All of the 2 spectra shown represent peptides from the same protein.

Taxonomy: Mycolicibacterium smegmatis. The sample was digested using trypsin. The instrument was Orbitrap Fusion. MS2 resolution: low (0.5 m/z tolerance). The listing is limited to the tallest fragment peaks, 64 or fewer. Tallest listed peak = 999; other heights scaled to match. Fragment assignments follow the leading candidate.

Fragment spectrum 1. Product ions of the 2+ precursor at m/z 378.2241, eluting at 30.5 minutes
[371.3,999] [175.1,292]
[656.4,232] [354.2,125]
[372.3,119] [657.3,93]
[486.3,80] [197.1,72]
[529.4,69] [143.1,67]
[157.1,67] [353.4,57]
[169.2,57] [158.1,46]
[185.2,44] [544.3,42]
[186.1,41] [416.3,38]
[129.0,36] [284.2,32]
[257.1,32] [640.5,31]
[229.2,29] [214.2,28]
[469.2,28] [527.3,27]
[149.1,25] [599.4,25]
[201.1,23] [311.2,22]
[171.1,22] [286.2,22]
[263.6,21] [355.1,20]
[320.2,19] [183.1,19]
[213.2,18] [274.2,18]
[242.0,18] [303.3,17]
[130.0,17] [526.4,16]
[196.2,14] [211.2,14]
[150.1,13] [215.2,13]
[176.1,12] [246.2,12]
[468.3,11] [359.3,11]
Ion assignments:
175.1	y1 +R
371.3	y3 +PV
486.3	y4 +D
599.4	y5 +I
656.4	y6 +G
257.1	y2-NH3
354.2	y3-NH3
469.2	y4-NH3
129.0	a2
355.1	y3-NH3 isotope
372.3	y3 isotope
657.3	y6 isotope
Putative peptide: VGIDPVR
Match probability: 99%
Other candidates: -

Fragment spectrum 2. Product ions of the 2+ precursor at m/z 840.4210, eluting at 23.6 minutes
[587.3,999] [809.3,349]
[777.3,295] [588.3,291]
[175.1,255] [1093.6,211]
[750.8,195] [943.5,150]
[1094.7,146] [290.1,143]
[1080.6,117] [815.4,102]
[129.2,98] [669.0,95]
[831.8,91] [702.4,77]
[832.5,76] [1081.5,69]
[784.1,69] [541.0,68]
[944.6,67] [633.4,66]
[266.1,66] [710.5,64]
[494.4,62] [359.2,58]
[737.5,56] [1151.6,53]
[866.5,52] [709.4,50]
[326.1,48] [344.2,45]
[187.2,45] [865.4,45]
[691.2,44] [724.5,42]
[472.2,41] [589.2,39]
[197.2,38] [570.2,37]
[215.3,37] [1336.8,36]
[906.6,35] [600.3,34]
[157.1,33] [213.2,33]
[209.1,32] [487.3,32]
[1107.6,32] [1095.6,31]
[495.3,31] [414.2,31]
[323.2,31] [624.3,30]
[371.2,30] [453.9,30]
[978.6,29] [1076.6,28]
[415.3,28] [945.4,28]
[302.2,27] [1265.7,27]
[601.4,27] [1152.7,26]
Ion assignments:
175.1	y1 +R
290.1	y2 +D
587.3	y5 +PAE
702.4	y6 +D
815.4	y7 +L
943.5	y8 +K
1080.6	y9 +H
1151.6	y10 +A
1265.7	y11 +N
633.4	y11++
1336.8	y12 +A
669.0	y12++
215.3	b2 +LT
344.2	b3 +E
600.3	b6 +ANA
737.5	b7 +H
865.4	b8 +K
978.6	b9 +L
1093.6	b10 +D
157.1	y1-H2O
570.2	y5-NH3
197.2	b2-H2O
1076.6	b10-NH3
187.2	a2
709.4	a7
588.3	y5 isotope
944.6	y8 isotope
1081.5	y9 isotope
1094.7	b10 isotope
1152.7	y10 isotope
Putative peptide: LTEANAHKLDPAEDR
Match probability: 99%
Other candidates: -

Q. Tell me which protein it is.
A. Primosomal protein (MSMEI_1644, I7G4K7).

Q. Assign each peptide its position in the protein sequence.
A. LTEANAHKLDPAEDR (72-86), VGIDPVR (257-263).

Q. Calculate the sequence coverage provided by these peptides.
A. The peptides cover 22 of the 431 residues, i.e. 5%.